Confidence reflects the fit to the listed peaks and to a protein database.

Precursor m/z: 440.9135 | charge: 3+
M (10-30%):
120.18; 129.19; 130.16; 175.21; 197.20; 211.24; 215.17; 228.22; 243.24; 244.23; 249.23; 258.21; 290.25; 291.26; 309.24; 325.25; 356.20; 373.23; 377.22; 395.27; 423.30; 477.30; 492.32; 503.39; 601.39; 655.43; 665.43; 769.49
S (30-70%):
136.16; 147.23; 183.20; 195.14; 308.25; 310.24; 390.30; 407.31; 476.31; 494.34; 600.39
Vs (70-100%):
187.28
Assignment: HGLVSLNPLNEK [confident, 99%]
Modified residues: none; Chemical formula: C58H97N17O18; Calculated mass: 1319.7197 Da; Precursor error: -0.8 ppm; Matched intensity: 44%; Bonds covered: 8 of 11; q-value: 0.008; Source protein: GrpE protein homolog (LOC551769, A0A7M7GSS6); Measured neutral mass: 1319.719 Da; Stretches of unproven order: H1-G2, L6-N7, N10-E11
Ions assigned: 129.19 y1-H2O | 147.23 y1 | 195.14 b2 | 258.21 y2-H2O | 290.25 b3-H2O | 308.25 b3 | 373.23 y3-NH3 | 390.30 y3 | 407.31 b4 | 476.31 b5-H2O | 477.30 b5-H2O isotope | 494.34 b5 | 503.39 y4 | 600.39 y5 | 601.39 y5 isotope

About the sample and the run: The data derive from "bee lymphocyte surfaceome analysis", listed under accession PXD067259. The material is from Apis mellifera. Sample conditions: material: hemocytes; extract: cell-surface tryptic shaving peptides. The protein sample was treated with trypsin for digestion. MS instrument: Orbitrap Exploris 240 | fragmentation: HCD. Fragments were measured at unit resolution, so match them within 0.5 m/z.